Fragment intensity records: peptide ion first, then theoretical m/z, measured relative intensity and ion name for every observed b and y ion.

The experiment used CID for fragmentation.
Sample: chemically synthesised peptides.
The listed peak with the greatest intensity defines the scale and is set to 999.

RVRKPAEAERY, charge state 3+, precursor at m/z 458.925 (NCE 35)
182.081/63 <y1>
206.643/57 <b3^2>
256.177/35 <b2>
270.690/270 <b4^2>
319.216/26 <b5^2>
338.182/421 <y2>
354.735/72 <b6^2>
412.278/157 <b3>
418.201/218 <y7^2>
419.256/494 <b7^2>
454.775/36 <b8^2>
467.225/29 <y3>
482.248/82 <y8^2>
519.296/999 <b9^2>
538.262/305 <y4>
540.373/41 <b4>
609.833/134 <y10^2>
667.305/144 <y5>
738.342/80 <y6>
835.394/245 <y7>
837.505/13 <b7>
963.489/35 <y8>

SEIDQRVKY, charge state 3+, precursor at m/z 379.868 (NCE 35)
182.081/83 <y1>
205.126/1 <y3^2>
217.082/191 <b2>
283.176/2 <y4^2>
310.176/2 <y2>
330.166/13 <b3>
347.206/532 <y5^2>
365.180/6 <b6^2>
404.719/93 <y6^2>
409.245/3 <y3>
414.714/18 <b7^2>
445.193/103 <b4>
461.261/999 <y7^2>
478.762/215 <b8^2>
525.783/47 <y8^2>
565.346/1 <y4>
573.251/1 <b5>
693.404/2 <y5>
729.353/1 <b6>
808.431/1 <y6>
828.421/1 <b7>

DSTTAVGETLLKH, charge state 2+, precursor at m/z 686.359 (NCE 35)
203.066/13 <b2>
284.172/61 <y2>
304.114/8 <b3>
397.256/98 <y3>
399.229/11 <y7^2>
405.162/26 <b4>
476.199/101 <b5>
484.282/98 <y9^2>
510.340/45 <y4>
534.806/160 <y10^2>
575.267/98 <b6>
585.330/241 <y11^2>
608.825/11 <b12^2>
611.388/171 <y5>
628.846/404 <y12^2>
632.289/36 <b7>
740.430/74 <y6>
761.331/69 <b8>
797.452/999 <y7>
862.379/28 <b9>
896.520/557 <y8>
967.557/225 <y9>
975.463/53 <b10>
1068.605/121 <y10>
1088.547/91 <b11>
1169.652/10 <y11>
1216.642/106 <b12>

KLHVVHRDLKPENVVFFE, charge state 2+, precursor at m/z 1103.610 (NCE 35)
379.245/25 <b3>
442.197/19 <y3>
478.314/48 <b4>
541.266/23 <y4>
549.830/25 <b9^2>
577.382/71 <b5>
611.329/3 <y10^2>
613.878/10 <b10^2>
640.334/11 <y5>
662.404/8 <b11^2>
714.441/85 <b6>
726.925/18 <b12^2>
754.377/33 <y6>
783.947/26 <b13^2>
815.423/50 <y13^2>
870.542/107 <b7>
883.420/713 <y7>
914.491/22 <y15^2>
980.472/355 <y8>
985.569/478 <b8>
1039.563/238 <y17^2>
1098.653/10 <b9>
1108.567/13 <y9>
1221.651/163 <y10>
1226.748/999 <b10>
1323.801/8 <b11>
1336.678/61 <y11>
1452.843/64 <b12>
1492.779/47 <y12>
1566.886/14 <b13>
1629.838/47 <y13>
1665.955/6 <b14>
1728.907/26 <y14>
1765.023/2 <b15>
1827.975/7 <y15>
1965.034/1 <y16>

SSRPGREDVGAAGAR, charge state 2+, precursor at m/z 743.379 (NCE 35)
246.156/4 <y2>
303.178/24 <y3>
331.172/123 <b3>
374.215/35 <y4>
385.699/11 <b7^2>
423.209/9 <y9^2>
443.212/17 <b8^2>
445.252/20 <y5>
485.247/54 <b5>
501.260/9 <y10^2>
502.273/77 <y6>
521.257/12 <b10^2>
529.771/2 <y11^2>
556.776/33 <b11^2>
578.297/132 <y12^2>
592.294/58 <b12^2>
601.342/999 <y7>
620.805/39 <b13^2>
641.348/673 <b6>
656.324/199 <b14^2>
656.347/199 <y13^2>
716.369/505 <y8>
770.390/68 <b7>
845.411/123 <y9>
885.417/578 <b8>
984.486/33 <b9>
1001.512/29 <y10>
1041.507/6 <b10>
1058.534/9 <y11>
1112.544/15 <b11>
1155.587/159 <y12>
1183.581/31 <b12>
1240.603/5 <b13>
1311.640/80 <b14>
1311.688/80 <y13>

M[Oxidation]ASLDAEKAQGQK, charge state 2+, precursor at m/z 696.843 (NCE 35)
219.080/189 <b2>
275.171/34 <y2>
306.112/123 <b3>
330.195/12 <y6^2>
332.193/213 <y3>
419.196/22 <b4>
430.235/25 <y8^2>
431.702/5 <b8^2>
460.251/176 <y4>
467.221/3 <b9^2>
487.749/75 <y9^2>
531.250/576 <b10^2>
531.289/576 <y5>
534.223/313 <b5>
544.291/131 <y10^2>
587.807/999 <y11^2>
605.260/52 <b6>
623.325/146 <y12^2>
623.790/146 <b12^2>
659.383/471 <y6>
734.303/155 <b7>
788.426/314 <y7>
859.463/945 <y8>
862.398/75 <b8>
933.435/163 <b9>
974.490/893 <y9>
1061.493/304 <b10>
1087.574/359 <y10>
1118.515/53 <b11>
1174.606/263 <y11>
1245.643/48 <y12>
1246.573/181 <b12>

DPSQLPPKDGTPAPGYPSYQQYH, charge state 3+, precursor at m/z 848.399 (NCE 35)
288.132/1 <y4^2>
300.119/13 <b3>
319.140/23 <y2>
413.180/3 <y6^2>
428.178/88 <b4>
432.235/1 <b8^2>
447.199/15 <y3>
461.706/117 <y7^2>
518.259/1 <b10^2>
541.262/504 <b5>
543.238/72 <y8^2>
568.783/13 <b11^2>
571.749/9 <y9^2>
575.257/19 <y4>
617.309/18 <b12^2>
620.275/788 <y10^2>
638.314/45 <b6>
652.828/333 <b13^2>
655.794/13 <y11^2>
701.354/40 <b14^2>
704.320/521 <y12^2>
729.865/80 <b15^2>
735.367/20 <b7>
738.321/31 <y5>
754.844/26 <y13^2>
783.355/29 <y14^2>
811.396/808 <b16^2>
825.353/73 <y6>
863.462/12 <b8>
903.439/8 <b18^2>
922.405/999 <y7>
953.442/49 <y17^2>
978.489/13 <b9>
984.971/24 <b19^2>
1035.510/8 <b10>
1049.000/17 <b20^2>
1058.510/236 <y19^2>
1085.469/100 <y8>
1113.029/9 <b21^2>
1136.558/256 <b11>
1142.490/57 <y9>
1166.056/31 <y21^2>
1194.561/112 <b22^2>
1214.582/4 <y22^2>
1233.611/3 <b12>
1239.543/385 <y10>
1304.648/400 <b13>
1310.580/19 <y11>
1401.701/3 <b14>
1407.633/23 <y12>
1458.722/11 <b15>
1565.702/5 <y14>
1621.786/37 <b16>
1680.729/1 <y15>
1718.838/1 <b17>

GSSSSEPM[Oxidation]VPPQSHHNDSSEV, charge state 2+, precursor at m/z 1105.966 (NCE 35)
406.157/5 <b5>
535.199/2 <b6>
650.263/8 <y6>
667.292/13 <y12^2>
779.288/21 <b8>
787.322/38 <y7>
790.344/6 <y14^2>
838.870/491 <y15^2>
878.356/243 <b9>
895.874/138 <b17^2>
903.392/13 <y16^2>
924.381/30 <y8>
939.390/11 <b18^2>
946.908/17 <y17^2>
975.409/11 <b10>
982.906/58 <b19^2>
990.424/61 <y18^2>
1011.413/49 <y9>
1033.940/58 <y19^2>
1047.427/209 <b20^2>
1077.456/6 <y20^2>
1139.471/9 <y10>
1200.520/20 <b12>
1236.524/45 <y11>
1287.552/23 <b13>
1333.577/999 <y12>
1424.611/15 <b14>
1432.645/32 <y13>
1561.670/8 <b15>
1579.681/5 <y14>
1675.713/3 <b16>
1676.733/121 <y15>
1805.776/3 <y16>